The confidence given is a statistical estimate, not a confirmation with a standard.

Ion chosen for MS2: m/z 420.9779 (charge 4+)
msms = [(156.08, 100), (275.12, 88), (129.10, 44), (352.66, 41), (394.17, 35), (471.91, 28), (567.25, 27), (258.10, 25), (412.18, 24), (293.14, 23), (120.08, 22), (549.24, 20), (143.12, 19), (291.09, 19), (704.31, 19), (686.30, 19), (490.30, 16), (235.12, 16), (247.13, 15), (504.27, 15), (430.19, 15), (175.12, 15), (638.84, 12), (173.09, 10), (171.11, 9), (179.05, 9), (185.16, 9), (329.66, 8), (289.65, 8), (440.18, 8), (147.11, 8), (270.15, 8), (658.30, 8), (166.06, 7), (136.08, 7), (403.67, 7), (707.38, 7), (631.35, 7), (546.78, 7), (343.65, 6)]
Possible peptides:
1) VAPHALSEEEKTTLR	90%
Mods: none
Species: Homo sapiens
Precursor neutral mass: 1679.882 Da
Ion assignments:
143.12  a2
171.11  b2
175.12  y1
471.91  y12+++
490.30  y4
504.27  y13+++
546.78  y9++
638.84  y11++

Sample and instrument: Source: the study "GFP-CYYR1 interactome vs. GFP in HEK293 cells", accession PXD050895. The sample originates from Homo sapiens. Conditions of this sample: strain: HEK293; material: cell lysate; extract: GFP-Trap affinity pull-down. Peptides were generated by digestion with trypsin. MS instrument: Q Exactive HF-X | fragmentation: HCD.